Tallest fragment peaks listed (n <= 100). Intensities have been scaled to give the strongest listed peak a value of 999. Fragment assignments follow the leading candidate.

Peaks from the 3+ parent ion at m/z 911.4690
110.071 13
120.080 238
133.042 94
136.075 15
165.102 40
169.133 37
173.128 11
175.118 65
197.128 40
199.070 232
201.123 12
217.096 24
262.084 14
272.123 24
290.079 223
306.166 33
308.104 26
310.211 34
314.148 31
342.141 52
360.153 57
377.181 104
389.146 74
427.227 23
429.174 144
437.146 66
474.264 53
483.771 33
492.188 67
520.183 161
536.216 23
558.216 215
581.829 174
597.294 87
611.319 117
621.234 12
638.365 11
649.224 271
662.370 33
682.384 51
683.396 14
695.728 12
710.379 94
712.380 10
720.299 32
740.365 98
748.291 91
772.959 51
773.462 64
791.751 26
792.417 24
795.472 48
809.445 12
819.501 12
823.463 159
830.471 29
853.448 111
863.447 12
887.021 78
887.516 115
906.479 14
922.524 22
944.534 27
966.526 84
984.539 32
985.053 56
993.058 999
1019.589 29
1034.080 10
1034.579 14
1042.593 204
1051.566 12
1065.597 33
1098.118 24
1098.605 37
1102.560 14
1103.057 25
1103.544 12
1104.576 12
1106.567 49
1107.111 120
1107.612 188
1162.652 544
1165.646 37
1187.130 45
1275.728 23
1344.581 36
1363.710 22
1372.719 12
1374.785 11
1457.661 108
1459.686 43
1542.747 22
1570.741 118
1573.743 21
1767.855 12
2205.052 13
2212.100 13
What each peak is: y1 (175.118) | y4 (474.264) | y5 (611.319) | y5²⁺ (306.166) | y6 (740.365) | y7 (853.448) | y7²⁺ (427.227) | y8 (966.526) | y8²⁺ (483.771) | y9 (1065.597) | y10 (1162.652) | y10²⁺ (581.829) | y11 (1275.728) | y11²⁺ (638.365) | y13²⁺ (772.959) | y14²⁺ (830.471) | y15²⁺ (887.021) | y16²⁺ (944.534) | y17²⁺ (993.058) | y18²⁺ (1042.593) | y19²⁺ (1107.111) | y20²⁺ (1187.130) | y20³⁺ (791.751) | b3 (360.153) | b4 (520.183) | b5 (649.224) | b6 (748.291) | b11 (1344.581) | b12 (1457.661) | b13 (1570.741) | y17-NH3²⁺ (984.539) | y18-NH3²⁺ (1034.080) | y19-H2O²⁺ (1098.118) | y19-NH3²⁺ (1098.605) | b3-H2O (342.141) | a4 (492.188) | a5 (621.234) | a6 (720.299) | a13 (1542.747) | internal-VP-CO (169.133) | internal-VP (197.128) | internal-C[Carbamidomethyl]E-CO (262.084) | internal-C[Carbamidomethyl]E (290.079) | internal-FC[Carbamidomethyl] (308.104) | internal-IPV (310.211) | internal-C[Carbamidomethyl]EV (389.146) | internal-FC[Carbamidomethyl]E (437.146) | internal-FC[Carbamidomethyl]EV (536.216) | internal-PDLDR (597.294) | internal-PDLDRI (710.379) | imm H (110.071) | imm F (120.080) | imm C(cam) (133.042) | y13²⁺ M+1 (773.462) | y15²⁺ M+1 (887.516) | y18-NH3²⁺ M+1 (1034.579) | y19²⁺ M+1 (1107.612)
Possible sequences:
1) [Gln->pyro-Glu]-QTFC[Carbamidomethyl]EVPDLDRIIPVLLEHGLER: 0.99
Modifications: cyclisation to pyroglutamate on the N-terminus and carbamidomethylation on C4 | Monoisotopic mass: 2731.4003 Da | Precursor error: -5.5 ppm | Explained intensity: 77% | Backbone bonds with an ion: 18 of 22 | Protein match: DNA ligase 1 (LIG1, P18858) | Position in protein: 505-527 | Protein's organism: Homo sapiens | Residues whose order the peaks leave open: Q1-F3, G20-E22

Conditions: organism=Homo sapiens. For digestion, trypsin was used. Dissociation method: HCD.